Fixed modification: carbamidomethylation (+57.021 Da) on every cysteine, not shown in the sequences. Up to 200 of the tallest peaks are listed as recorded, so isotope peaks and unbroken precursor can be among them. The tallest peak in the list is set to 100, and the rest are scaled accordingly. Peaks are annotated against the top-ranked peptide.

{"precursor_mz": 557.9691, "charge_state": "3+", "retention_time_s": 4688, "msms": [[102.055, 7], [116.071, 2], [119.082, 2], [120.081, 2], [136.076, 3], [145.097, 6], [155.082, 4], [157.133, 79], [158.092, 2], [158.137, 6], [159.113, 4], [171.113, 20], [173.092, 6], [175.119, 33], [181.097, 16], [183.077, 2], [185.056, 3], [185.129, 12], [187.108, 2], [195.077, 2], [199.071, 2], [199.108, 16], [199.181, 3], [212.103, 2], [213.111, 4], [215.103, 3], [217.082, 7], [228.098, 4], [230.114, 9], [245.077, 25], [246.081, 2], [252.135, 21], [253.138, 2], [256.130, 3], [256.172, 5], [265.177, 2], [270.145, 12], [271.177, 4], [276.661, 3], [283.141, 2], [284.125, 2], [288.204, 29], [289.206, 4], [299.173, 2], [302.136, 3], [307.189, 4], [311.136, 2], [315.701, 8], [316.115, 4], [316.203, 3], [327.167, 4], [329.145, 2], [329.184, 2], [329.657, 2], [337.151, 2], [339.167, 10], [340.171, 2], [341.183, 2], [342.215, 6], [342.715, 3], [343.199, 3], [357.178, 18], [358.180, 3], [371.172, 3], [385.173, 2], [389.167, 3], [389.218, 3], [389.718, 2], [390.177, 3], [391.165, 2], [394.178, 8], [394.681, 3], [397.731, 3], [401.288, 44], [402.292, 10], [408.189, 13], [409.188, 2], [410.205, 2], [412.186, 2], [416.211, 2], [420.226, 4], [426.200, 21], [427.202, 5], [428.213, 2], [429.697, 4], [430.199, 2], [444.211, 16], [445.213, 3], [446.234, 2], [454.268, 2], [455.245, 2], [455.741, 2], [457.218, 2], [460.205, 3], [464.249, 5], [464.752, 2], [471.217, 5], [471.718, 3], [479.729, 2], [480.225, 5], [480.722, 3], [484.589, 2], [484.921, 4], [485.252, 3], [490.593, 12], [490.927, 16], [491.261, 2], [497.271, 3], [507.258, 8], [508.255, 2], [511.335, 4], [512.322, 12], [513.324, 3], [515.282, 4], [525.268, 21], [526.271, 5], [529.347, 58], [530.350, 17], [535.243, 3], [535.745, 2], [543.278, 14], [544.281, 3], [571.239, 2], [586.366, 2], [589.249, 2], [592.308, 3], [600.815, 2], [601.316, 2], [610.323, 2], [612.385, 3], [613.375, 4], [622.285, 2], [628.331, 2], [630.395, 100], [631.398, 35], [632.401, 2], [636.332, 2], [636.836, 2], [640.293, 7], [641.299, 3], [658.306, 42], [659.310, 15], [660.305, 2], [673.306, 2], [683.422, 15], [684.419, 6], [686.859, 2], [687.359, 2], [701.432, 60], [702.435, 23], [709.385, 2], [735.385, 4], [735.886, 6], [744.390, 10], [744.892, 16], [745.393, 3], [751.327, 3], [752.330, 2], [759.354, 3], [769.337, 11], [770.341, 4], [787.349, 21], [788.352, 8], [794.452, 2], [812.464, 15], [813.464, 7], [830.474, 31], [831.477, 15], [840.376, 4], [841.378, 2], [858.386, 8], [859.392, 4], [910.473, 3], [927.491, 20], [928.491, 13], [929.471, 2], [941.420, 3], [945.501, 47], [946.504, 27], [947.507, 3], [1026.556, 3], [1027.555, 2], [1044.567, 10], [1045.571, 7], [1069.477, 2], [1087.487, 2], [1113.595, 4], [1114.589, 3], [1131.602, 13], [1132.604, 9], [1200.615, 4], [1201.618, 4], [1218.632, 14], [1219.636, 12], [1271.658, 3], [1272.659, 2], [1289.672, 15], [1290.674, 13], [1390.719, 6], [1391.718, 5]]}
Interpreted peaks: 102.055 E immonium, 145.097 TA-CO internal, 155.082 TA-H2O internal, 157.133 a(2), 158.092 y(1)-NH3, 158.137 a(2) isotope, 159.113 SV-CO internal, 171.113 PT-CO internal, 173.092 TA internal, 175.119 y(1), 181.097 PT-H2O internal, 185.129 b(2), 187.108 SV internal, 199.108 PT internal, 212.103 TQ-H2O internal, 215.103 VD internal, 217.082 DE-CO internal, 230.114 TQ internal, 245.077 DE internal, 246.081 DE internal isotope, 252.135 PTA-H2O internal, 253.138 PTA-H2O internal isotope, 265.177 y(4)(2+), 270.145 PTA internal, 271.177 y(2)-NH3, 284.125 SVD-H2O internal, 288.204 y(2), 289.206 y(2) isotope, 302.136 SVD internal, 307.189 y(5)-NH3(2+), 315.701 y(5)(2+), 316.115 DEA internal, 316.203 y(5)(2+) isotope, 342.215 y(6)-H2O(2+), 342.715 y(6)-H2O(2+) isotope, 343.199 TQI internal, 357.178 PTAS internal, 358.180 PTAS internal isotope, 389.167 SSVD internal, 401.288 y(3), 402.292 y(3) isotope, 444.211 PTASS internal, 445.213 PTASS internal isotope, 454.268 b(5), 464.249 y(8)-H2O(2+), 464.752 y(8)-H2O(2+) isotope, 511.335 y(4)-H2O, 512.322 y(4)-NH3, 513.324 y(4)-NH3 isotope, 529.347 y(4), 530.350 y(4) isotope, 543.278 PTASSV internal, 544.281 PTASSV internal isotope, 600.815 y(11)-H2O(2+), 601.316 y(11)-H2O(2+) isotope, 610.323 b(7)-H2O, 612.385 y(5)-H2O, 628.331 b(7), 630.395 y(5), 631.398 y(5) isotope, 632.401 y(5) 2nd isotope, 636.332 y(12)-H2O(2+), 636.836 y(12)-H2O(2+) isotope, 683.422 y(6)-H2O, 686.859 y(13)-H2O(2+), 687.359 y(13)-H2O(2+) isotope, 701.432 y(6), 702.435 y(6) isotope, 709.385 b(8)-H2O, 735.385 y(14)-H2O(2+), 735.886 y(14)-H2O(2+) isotope, 744.390 y(14)(2+), 744.892 y(14)(2+) isotope, 745.393 y(14)(2+) 2nd isotope, 812.464 y(7)-H2O, 813.464 y(7)-H2O isotope, 830.474 y(7), 831.477 y(7) isotope, 927.491 y(8)-H2O, 928.491 y(8)-H2O isotope, 945.501 y(8), 946.504 y(8) isotope, 947.507 y(8) 2nd isotope, 1026.556 y(9)-H2O, 1027.555 y(9)-H2O isotope, 1044.567 y(9), 1045.571 y(9) isotope, 1113.595 y(10)-H2O, 1114.589 y(10)-H2O isotope, 1131.602 y(10), 1132.604 y(10) isotope, 1200.615 y(11)-H2O, 1201.618 y(11)-H2O isotope, 1218.632 y(11), 1219.636 y(11) isotope, 1271.658 y(12)-H2O, 1272.659 y(12)-H2O isotope, 1289.672 y(12), 1290.674 y(12) isotope, 1390.719 y(13), 1391.718 y(13) isotope
Possible identities:
1. AIPTASSVDEATQILR, 99%
Modified residues: none | Elemental formula: C71H122N20O26 | Share of listed intensity explained: 72% | Cleavages seen: 14 of 15 | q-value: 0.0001 | Protein match: Methyltransferase domain-containing protein (KIW84_073689, A0A9D4VQQ2) | Neutral mass: 1670.885 Da

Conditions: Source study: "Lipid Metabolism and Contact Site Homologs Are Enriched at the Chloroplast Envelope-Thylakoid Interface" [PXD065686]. The sample derives from Lathyrus oleraceus. Sample details: material: chloroplast membrane fraction; extract: sucrose gradient membrane fraction, in-gel tryptic digest. For digestion, trypsin was used. MS/MS acquired on Orbitrap Eclipse.